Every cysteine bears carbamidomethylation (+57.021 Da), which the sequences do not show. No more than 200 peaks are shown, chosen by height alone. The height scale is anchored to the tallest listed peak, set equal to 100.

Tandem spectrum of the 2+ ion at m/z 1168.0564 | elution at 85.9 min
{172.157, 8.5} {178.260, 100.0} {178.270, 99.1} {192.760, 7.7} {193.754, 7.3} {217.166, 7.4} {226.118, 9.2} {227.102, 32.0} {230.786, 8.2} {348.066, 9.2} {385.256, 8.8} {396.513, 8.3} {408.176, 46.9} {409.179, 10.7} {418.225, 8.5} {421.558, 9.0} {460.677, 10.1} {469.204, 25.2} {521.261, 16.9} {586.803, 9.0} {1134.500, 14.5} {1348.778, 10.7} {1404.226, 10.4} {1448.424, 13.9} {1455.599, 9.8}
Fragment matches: 408.18 is y3; 521.26 is y4; 1134.50 is b12; 409.18 is y3 M+1
Interpretation: EGQGSSAVGFDVPQQDVILPEY
Estimated confidence: 60%
Observed mass: 2334.098 Da

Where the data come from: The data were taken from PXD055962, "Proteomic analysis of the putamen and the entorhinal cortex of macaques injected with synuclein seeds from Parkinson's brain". Experimental condition: organism: Papio (baboon). Digestion of the proteins employed trypsin. Instrument used: Orbitrap Fusion Lumos. Fragmentation used: HCD.